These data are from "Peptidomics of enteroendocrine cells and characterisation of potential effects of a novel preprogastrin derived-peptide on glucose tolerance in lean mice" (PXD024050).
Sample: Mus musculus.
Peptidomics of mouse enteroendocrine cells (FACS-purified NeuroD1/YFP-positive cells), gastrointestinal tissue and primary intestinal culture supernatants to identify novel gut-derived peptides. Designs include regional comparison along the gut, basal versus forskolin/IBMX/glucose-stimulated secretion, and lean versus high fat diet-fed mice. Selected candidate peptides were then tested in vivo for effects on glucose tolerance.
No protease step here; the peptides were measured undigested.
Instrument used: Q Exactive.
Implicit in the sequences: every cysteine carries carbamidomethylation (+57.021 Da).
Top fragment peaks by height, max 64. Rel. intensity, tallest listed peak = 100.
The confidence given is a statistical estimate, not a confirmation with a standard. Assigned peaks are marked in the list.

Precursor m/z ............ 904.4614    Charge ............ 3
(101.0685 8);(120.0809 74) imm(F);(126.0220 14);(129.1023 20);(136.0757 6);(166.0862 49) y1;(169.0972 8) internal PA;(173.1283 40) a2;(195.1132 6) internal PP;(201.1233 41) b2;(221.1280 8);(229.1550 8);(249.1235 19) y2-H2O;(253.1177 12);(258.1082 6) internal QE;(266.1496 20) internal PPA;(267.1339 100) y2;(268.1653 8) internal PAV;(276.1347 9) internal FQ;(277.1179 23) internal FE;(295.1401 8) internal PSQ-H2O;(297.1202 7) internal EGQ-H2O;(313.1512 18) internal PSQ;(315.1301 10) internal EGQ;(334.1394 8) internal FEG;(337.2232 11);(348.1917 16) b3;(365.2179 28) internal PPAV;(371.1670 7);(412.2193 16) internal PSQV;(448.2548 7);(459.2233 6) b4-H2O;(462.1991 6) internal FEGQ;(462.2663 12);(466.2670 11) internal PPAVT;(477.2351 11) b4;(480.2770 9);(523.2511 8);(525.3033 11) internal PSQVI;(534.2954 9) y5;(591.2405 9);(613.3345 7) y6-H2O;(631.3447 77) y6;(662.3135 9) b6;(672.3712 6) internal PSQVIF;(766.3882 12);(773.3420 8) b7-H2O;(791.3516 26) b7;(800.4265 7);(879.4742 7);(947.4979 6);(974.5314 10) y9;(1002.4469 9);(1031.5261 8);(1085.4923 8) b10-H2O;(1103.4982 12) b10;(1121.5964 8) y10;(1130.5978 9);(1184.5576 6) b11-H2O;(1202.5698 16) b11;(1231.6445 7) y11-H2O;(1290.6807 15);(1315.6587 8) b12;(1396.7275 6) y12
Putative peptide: SIFEGQEPSQVIFQFKTNPPAVTF (99%)
Formula: C127H187N29O37
Calculated monoisotopic mass: 2710.3643 Da
Precursor mass error: -0.7 ppm
Share of listed intensity explained: 79%
Backbone bonds with an ion: 14 of 23
Source protein: Cadherin-17 (Cdh17, Q9R100)
Protein's organism: Mus musculus
Precursor neutral mass: 2710.362 Da
Order not fixed by the main ion series: S1-I2, G5-Q6, P8-Q10, F13-Q14, K16-N18, P20-V22